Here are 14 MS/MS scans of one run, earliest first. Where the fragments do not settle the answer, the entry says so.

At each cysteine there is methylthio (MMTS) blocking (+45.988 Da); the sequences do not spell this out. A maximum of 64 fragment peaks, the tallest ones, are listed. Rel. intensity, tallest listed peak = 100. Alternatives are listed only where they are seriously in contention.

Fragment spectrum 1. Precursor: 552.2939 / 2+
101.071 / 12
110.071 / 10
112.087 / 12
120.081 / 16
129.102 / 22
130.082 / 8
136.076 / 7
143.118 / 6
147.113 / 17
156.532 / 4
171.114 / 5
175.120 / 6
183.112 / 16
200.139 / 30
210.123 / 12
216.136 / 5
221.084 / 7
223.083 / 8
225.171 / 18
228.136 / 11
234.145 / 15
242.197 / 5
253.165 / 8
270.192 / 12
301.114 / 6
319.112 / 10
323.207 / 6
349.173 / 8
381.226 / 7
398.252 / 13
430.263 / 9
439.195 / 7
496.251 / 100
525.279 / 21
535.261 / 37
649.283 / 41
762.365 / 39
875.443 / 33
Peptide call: QVILDGQDSK with an M+1 precursor - high
Theoretical neutral mass: 1101.5666 Da
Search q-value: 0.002
Order taken from the database: Q1-V2, D5-Q7
Assigned peaks: 147.113 [y1+]; 234.145 [y2+]; 349.173 [y3+]; 649.283 [y6+]; 762.365 [y7+]; 875.443 [y8+]; 228.136 [b2+]; 129.102 [y1-H2O+]; 216.136 [y2-H2O+]; 210.123 [b2-H2O+]; 323.207 [b3-H2O+]; 101.071 [a1+]; 200.139 [a2+]; 301.114 [DGQ internal]

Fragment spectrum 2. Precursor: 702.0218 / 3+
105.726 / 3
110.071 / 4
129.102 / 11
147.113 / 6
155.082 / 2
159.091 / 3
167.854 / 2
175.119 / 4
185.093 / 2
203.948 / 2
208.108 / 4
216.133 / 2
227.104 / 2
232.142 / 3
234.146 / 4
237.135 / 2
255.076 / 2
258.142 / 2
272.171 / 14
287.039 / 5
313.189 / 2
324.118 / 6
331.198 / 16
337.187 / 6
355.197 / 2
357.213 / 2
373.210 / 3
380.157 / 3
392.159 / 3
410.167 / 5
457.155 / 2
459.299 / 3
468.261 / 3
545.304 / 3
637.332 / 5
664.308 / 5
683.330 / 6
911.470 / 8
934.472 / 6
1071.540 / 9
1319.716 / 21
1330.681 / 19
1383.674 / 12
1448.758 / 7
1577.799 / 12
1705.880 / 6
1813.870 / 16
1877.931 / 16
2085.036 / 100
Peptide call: QPGDKEEPTPRPEQLEPR with an M+1 precursor - fairly high
Theoretical neutral mass: 2102.0392 Da
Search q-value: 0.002
Order taken from the database: Q1-P2, G3-D4, P8-E16
Assigned peaks: 175.119 [y1+]; 272.171 [y2+]; 1319.716 [y11+]; 1448.758 [y12+]; 1577.799 [y13+]; 1705.880 [y14+]; 1877.931 [y16+]; 208.108 [b2-H2O+]; 380.157 [b4-H2O+]; 1813.870 [b16-H2O+]

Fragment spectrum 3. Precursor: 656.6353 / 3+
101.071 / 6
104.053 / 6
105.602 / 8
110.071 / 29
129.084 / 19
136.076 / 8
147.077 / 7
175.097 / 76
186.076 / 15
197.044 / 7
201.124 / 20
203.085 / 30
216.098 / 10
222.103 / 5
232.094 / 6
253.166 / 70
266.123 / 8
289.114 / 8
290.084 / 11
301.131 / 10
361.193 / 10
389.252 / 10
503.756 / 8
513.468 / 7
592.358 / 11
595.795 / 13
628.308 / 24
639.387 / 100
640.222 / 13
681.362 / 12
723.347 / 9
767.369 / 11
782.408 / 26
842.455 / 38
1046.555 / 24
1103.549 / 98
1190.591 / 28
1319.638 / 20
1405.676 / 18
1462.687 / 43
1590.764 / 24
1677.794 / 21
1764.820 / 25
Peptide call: AMSSGAGSGASPSHTYETLR with an M+1 precursor - high
Theoretical neutral mass: 1965.8851 Da
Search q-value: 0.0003
Order taken from the database: A1-M2, S8-A10, S13-H14, Y16-E17, T18-R20
Assigned peaks: 389.252 [y3+]; 681.362 [y5+]; 782.408 [y6+]; 503.756 [y8++]; 1103.549 [y9+]; 1190.591 [y10+]; 595.795 [y10++]; 1405.676 [y13+]; 1462.687 [y14+]; 767.369 [y15++]; 1590.764 [y16+]; 1677.794 [y17+]; 1764.820 [y18+]; 203.085 [b2+]; 723.347 [y14-NH3++]; 216.098 [SGA internal]; 232.094 [SSG internal]; 104.053 [imm. M]; 110.071 [imm. H]; 136.076 [imm. Y]

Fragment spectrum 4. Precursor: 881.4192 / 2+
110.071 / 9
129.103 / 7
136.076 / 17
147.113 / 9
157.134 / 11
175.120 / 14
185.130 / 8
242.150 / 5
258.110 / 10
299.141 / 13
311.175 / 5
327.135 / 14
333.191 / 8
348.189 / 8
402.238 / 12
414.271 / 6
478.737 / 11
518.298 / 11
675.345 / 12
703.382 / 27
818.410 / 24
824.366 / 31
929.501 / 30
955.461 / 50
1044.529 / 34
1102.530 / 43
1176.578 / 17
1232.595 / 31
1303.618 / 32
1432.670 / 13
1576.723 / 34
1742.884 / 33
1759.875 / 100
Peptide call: IAGSEAEFHDQLESAR with an M+2 precursor - high
Theoretical neutral mass: 1758.8173 Da
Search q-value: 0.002
Order taken from the database: I1-A2, S4-E7, Q11-E13, S14-A15
Assigned peaks: 175.120 [y1+]; 333.191 [y3+]; 703.382 [y6+]; 818.410 [y7+]; 955.461 [y8+]; 1102.530 [y9+]; 185.130 [b2+]; 242.150 [b3+]; 311.175 [b4-H2O+]; 157.134 [a2+]; 110.071 [imm. H]

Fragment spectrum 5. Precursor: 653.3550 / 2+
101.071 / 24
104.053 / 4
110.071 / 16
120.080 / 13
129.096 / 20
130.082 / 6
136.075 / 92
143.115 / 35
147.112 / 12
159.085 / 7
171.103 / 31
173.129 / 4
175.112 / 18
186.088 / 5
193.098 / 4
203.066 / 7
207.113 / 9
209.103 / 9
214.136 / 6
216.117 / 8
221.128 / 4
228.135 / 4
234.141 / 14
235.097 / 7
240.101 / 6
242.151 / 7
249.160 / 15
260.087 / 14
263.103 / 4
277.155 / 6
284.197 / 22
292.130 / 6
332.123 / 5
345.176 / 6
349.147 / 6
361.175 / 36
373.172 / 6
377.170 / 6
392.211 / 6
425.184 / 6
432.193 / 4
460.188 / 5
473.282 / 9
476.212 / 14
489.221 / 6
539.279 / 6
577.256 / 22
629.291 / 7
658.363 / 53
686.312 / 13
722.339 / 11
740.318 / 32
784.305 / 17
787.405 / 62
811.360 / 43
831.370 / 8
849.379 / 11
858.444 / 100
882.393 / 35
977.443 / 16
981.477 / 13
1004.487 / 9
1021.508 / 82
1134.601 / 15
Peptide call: GLLYAEGQNLAR with an M+1 precursor - low or GILYAEGQNLAR with an M+1 precursor - low
Assigned peaks, assuming the first: 473.282 [y4+]; 658.363 [y6+]; 787.405 [y7+]; 858.444 [y8+]; 1021.508 [y9+]; 1134.601 [y10+]; 284.197 [b3+]; 1004.487 [y9-NH3+]; 186.088 [GQ internal]; 228.135 [NL internal]; 249.160 [LY-CO internal]; 277.155 [LY internal]; 101.071 [imm. Q]; 136.075 [imm. Y]

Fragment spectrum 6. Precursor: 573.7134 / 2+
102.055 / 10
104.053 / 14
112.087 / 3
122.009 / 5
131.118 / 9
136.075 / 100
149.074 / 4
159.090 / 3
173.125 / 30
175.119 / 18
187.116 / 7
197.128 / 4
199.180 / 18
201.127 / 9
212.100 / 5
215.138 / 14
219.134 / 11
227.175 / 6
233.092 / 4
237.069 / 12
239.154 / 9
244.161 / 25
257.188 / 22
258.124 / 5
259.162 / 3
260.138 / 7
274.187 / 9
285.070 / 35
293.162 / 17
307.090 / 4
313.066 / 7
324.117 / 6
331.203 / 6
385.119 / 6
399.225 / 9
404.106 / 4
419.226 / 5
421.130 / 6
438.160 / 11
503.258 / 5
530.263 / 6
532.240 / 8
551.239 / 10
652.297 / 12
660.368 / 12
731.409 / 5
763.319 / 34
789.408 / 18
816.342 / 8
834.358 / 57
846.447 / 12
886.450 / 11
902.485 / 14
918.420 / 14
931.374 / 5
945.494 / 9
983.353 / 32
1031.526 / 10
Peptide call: YCAE(-h2o)TLNCR - medium or YCAET(-h2o)LNCR - very low
Assigned peaks, assuming the first: 175.119 [y1+]; 324.117 [y2+]; 438.160 [y3+]; 551.239 [y4+]; 652.297 [y5+]; 763.319 [y6+]; 834.358 [y7+]; 983.353 [y8+]; 313.066 [b2+]; 307.090 [y2-NH3+]; 421.130 [y3-NH3+]; 816.342 [y7-H2O+]; 285.070 [a2+]; 197.128 [TL-H2O internal]; 215.138 [TL internal]; 112.087 [imm. R-NH3]; 136.075 [imm. Y]

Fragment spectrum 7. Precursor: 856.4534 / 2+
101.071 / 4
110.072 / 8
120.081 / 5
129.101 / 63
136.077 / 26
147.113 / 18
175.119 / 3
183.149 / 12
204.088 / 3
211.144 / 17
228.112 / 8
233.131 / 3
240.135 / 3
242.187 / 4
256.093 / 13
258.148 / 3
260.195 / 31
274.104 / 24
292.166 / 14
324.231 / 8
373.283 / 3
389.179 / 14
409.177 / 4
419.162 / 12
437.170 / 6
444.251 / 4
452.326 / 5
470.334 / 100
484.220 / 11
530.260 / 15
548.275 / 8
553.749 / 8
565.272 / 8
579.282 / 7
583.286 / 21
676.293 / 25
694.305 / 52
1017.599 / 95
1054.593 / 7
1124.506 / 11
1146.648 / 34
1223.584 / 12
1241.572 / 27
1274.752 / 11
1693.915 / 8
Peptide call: DGTYKEPYTSVPILK with an M+1 precursor - high
Theoretical neutral mass: 1709.8876 Da
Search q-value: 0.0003
Order taken from the database: D1-T3, P7-V11
Assigned peaks: 147.113 [y1+]; 260.195 [y2+]; 373.283 [y3+]; 470.334 [y4+]; 1017.599 [y9+]; 1146.648 [y10+]; 1274.752 [y11+]; 274.104 [b3+]; 437.170 [b4+]; 565.272 [b5+]; 694.305 [b6+]; 1241.572 [b11+]; 242.187 [y2-H2O+]; 452.326 [y4-H2O+]; 256.093 [b3-H2O+]; 419.162 [b4-H2O+]; 676.293 [b6-H2O+]; 1124.506 [b10-H2O+]; 183.149 [PI-CO internal]; 211.144 [PI internal]; 292.166 [YK internal]; 324.231 [PIL internal]; 548.275 [PYTSV internal]; 136.077 [imm. Y]

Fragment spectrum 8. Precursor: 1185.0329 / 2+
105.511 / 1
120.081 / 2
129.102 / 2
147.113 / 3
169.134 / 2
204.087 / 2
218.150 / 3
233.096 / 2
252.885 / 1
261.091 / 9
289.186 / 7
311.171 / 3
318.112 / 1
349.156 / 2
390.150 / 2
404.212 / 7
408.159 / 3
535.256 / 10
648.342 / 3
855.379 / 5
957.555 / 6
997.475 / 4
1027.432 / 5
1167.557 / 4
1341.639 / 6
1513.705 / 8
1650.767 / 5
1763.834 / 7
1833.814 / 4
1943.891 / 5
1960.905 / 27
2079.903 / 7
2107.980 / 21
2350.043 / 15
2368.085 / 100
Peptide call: MEFPVNHGDTKDDSFIMDAAK with an M+1 precursor - high
Theoretical neutral mass: 2367.0511 Da
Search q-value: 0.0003
Order taken from the database: M1-E2, P4-N6, G8-D9, T10-D12, D13-F15
Assigned peaks: 147.113 [y1+]; 218.150 [y2+]; 289.186 [y3+]; 404.212 [y4+]; 535.256 [y5+]; 648.342 [y6+]; 997.475 [y9+]; 1341.639 [y12+]; 1513.705 [y14+]; 1650.767 [y15+]; 1960.905 [y18+]; 2107.980 [y19+]; 261.091 [b2+]; 408.159 [b3+]; 855.379 [b7+]; 1027.432 [b9+]; 1833.814 [b16+]; 2079.903 [b18+]; 129.102 [y1-H2O+]; 1943.891 [y18-NH3+]; 390.150 [b3-H2O+]; 233.096 [a2+]; 311.171 [PVN internal]; 318.112 [MDA internal]; 120.081 [imm. F]

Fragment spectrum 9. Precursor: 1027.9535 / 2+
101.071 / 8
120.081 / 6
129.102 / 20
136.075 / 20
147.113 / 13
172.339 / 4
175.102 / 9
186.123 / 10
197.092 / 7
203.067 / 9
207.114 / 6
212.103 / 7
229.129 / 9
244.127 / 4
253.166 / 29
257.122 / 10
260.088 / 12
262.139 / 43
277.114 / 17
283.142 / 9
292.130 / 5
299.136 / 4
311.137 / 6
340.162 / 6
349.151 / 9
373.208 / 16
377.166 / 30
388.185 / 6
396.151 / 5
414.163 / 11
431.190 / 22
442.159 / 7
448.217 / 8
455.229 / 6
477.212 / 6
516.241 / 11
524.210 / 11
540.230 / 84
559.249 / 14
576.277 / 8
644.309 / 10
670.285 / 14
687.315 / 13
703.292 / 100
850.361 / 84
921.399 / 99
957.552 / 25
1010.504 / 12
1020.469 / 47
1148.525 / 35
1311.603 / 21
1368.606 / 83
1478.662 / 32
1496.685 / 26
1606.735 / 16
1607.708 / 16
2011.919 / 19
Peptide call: SDGK(carb)QQGYQVAFYYDDK - fairly high
Theoretical neutral mass: 2053.9017 Da
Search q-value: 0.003
Order taken from the database: S1-D2
Assigned peaks: 147.113 [y1+]; 262.139 [y2+]; 377.166 [y3+]; 540.230 [y4+]; 703.292 [y5+]; 850.361 [y6+]; 921.399 [y7+]; 1020.469 [y8+]; 1148.525 [y9+]; 1311.603 [y10+]; 1368.606 [y11+]; 1496.685 [y12+]; 203.067 [b2+]; 260.088 [b3+]; 431.190 [b4+]; 559.249 [b5+]; 129.102 [y1-H2O+]; 244.127 [y2-H2O+]; 1478.662 [y12-H2O+]; 1606.735 [y13-H2O+]; 1607.708 [y13-NH3+]; 414.163 [b4-NH3+]; 670.285 [b6-NH3+]; 229.129 [GK(carb) internal]; 257.122 [QQ internal]; 283.142 [FY-CO internal]; 292.130 [YQ internal]; 311.137 [FY internal]; 349.151 [QGY internal]; 442.159 [YYD internal]; 448.217 [GYQV internal]; 477.212 [QQGY internal]; 101.071 [imm. Q]; 120.081 [imm. F]; 136.075 [imm. Y]

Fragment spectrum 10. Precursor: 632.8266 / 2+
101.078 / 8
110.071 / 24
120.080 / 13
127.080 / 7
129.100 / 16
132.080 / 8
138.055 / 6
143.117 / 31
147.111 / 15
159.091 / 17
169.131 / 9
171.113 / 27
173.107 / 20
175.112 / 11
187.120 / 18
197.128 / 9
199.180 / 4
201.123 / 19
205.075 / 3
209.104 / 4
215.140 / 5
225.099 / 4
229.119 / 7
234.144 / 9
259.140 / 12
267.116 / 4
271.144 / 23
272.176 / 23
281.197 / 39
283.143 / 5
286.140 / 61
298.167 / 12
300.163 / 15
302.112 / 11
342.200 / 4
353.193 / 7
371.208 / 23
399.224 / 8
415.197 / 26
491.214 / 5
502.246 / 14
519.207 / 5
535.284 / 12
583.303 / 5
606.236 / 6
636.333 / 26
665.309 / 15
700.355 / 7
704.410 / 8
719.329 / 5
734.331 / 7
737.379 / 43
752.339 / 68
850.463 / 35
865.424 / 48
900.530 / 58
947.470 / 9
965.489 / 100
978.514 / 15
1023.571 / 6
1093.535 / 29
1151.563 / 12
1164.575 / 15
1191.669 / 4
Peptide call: VADLLSYMHSK with an M+1 precursor - high
Theoretical neutral mass: 1262.6329 Da
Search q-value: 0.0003
Order taken from the database: none
Assigned peaks: 147.111 [y1+]; 234.144 [y2+]; 371.208 [y3+]; 502.246 [y4+]; 665.309 [y5+]; 752.339 [y6+]; 865.424 [y7+]; 978.514 [y8+]; 1093.535 [y9+]; 1164.575 [y10+]; 171.113 [b2+]; 286.140 [b3+]; 399.224 [b4+]; 353.193 [y3-H2O+]; 734.331 [y6-H2O+]; 143.117 [a2+]; 342.200 [DLL internal]; 110.071 [imm. H]

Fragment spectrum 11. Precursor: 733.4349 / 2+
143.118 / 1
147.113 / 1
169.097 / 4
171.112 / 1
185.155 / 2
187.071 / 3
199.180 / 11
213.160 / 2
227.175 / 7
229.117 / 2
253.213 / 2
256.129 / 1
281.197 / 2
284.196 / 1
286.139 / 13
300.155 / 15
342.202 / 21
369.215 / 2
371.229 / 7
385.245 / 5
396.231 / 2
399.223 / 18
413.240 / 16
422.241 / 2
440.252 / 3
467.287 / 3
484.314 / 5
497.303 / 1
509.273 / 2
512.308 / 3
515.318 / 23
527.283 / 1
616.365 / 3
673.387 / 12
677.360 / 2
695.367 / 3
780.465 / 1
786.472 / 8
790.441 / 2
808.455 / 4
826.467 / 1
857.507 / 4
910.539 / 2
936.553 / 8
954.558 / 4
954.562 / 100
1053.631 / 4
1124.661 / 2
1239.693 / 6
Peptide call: ILDAVPAIGTPSALK - high
Theoretical neutral mass: 1464.8552 Da
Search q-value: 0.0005
Order taken from the database: P11-L14
Assigned peaks: 147.113 [y1+]; 515.318 [y5+]; 616.365 [y6+]; 673.387 [y7+]; 786.472 [y8+]; 857.507 [y9+]; 954.562 [y10+]; 1053.631 [y11+]; 1124.661 [y12+]; 1239.693 [y13+]; 227.175 [b2+]; 342.202 [b3+]; 413.240 [b4+]; 512.308 [b5+]; 497.303 [y5-H2O+]; 936.553 [y10-H2O+]; 199.180 [a2+]; 385.245 [a4+]; 484.314 [a5+]; 143.118 [AV-CO internal]; 169.097 [PA internal]; 171.112 [AV internal]; 187.071 [DA internal]; 229.117 [LD internal]; 256.129 [GTP internal]; 286.139 [DAV internal]; 300.155 [LDA internal]; 369.215 [IGTP internal]; 399.223 [LDAV internal]; 440.252 [PAIGT internal]

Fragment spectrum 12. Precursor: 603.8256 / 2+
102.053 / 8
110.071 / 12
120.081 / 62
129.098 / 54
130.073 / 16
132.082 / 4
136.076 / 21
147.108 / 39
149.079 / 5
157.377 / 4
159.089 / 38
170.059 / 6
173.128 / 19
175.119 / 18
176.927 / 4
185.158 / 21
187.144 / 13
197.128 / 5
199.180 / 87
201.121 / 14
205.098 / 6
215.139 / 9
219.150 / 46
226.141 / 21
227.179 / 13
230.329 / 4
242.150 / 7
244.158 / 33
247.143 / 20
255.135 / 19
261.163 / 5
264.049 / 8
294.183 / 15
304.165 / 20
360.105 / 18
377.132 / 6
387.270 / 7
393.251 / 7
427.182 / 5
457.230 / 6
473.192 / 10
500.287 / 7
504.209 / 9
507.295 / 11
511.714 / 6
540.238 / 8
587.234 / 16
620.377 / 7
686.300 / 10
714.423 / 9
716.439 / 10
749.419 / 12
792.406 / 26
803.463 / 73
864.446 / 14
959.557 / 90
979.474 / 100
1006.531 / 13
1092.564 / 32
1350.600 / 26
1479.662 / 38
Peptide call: LLDDELNVFK with an M+1 precursor - high
Theoretical neutral mass: 1204.6340 Da
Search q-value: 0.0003
Order taken from the database: F9-K10
Assigned peaks: 294.183 [y2+]; 393.251 [y3+]; 507.295 [y4+]; 620.377 [y5+]; 749.419 [y6+]; 864.446 [y7+]; 979.474 [y8+]; 1092.564 [y9+]; 227.179 [b2+]; 457.230 [b4+]; 199.180 [a2+]; 360.105 [DDE internal]; 473.192 [LDDE internal]; 120.081 [imm. F]

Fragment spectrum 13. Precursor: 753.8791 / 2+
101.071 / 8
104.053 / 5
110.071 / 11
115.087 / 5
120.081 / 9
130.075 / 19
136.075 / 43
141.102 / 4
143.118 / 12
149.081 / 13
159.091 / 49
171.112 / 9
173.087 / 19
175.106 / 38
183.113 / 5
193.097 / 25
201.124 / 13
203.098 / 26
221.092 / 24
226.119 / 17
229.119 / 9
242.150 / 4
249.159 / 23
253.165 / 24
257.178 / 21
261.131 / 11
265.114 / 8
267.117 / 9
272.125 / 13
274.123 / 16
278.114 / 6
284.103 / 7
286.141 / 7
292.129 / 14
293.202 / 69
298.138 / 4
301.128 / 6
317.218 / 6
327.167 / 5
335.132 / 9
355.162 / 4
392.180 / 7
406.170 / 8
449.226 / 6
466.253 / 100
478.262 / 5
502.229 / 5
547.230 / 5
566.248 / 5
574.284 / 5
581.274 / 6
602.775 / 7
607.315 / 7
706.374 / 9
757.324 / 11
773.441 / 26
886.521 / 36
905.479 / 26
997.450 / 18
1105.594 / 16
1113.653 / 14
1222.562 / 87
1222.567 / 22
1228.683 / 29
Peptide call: GDVESIQAVESMIK with an M+1 precursor - medium
Assigned peaks: 607.315 [y5+]; 706.374 [y6+]; 905.479 [y8+]; 1105.594 [y10+]; 272.125 [b3+]; 101.071 [imm. Q]; 104.053 [imm. M]

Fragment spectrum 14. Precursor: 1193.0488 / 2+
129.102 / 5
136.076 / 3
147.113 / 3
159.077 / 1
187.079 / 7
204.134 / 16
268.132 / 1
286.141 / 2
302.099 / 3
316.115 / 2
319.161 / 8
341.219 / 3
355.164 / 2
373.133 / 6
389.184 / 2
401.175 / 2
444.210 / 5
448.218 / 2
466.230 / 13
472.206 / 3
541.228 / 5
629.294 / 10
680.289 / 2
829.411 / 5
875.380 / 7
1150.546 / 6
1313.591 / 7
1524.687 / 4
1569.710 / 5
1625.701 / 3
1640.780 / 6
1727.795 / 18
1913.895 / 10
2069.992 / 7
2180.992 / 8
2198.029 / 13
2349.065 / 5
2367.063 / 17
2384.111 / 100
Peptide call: ADEGVSVSAQQYGLESLYFDGK and a sodium ion in place of a proton (+21.982 Da), position not fixed by the fragments - fairly high
Assigned peaks: 147.113 [y1+]; 204.134 [y2+]; 319.161 [y3+]; 466.230 [y4+]; 629.294 [y5+]; 829.411 [y7+]; 1150.546 [y10+]; 1313.591 [y11+]; 1569.710 [y13+]; 1640.780 [y14+]; 1727.795 [y15+]; 1913.895 [y17+]; 2069.992 [y19+]; 316.115 [b3+]; 373.133 [b4+]; 472.206 [b5+]; 129.102 [y1-H2O+]; 448.218 [y4-H2O+]; 2180.992 [y20-H2O+]; 541.228 [b6-H2O+]; 1625.701 [b16-H2O+]; 159.077 [a2+]; 444.210 [a5+]; 268.132 [EGV-H2O internal]; 286.141 [EGV internal]; 302.099 [DEG internal]; 136.076 [imm. Y]

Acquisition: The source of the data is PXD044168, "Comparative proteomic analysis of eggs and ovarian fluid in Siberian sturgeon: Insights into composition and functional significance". This sample is of Acipenser baerii origin. Comparative proteomic study of eggs and ovarian fluid collected from the same five hormonally stimulated Siberian sturgeon females in the spawning season. The aim was to characterise the protein composition of both materials and identify differentially abundant proteins and their functions. The digestion used trypsin. Instrument = Orbitrap Exploris 480.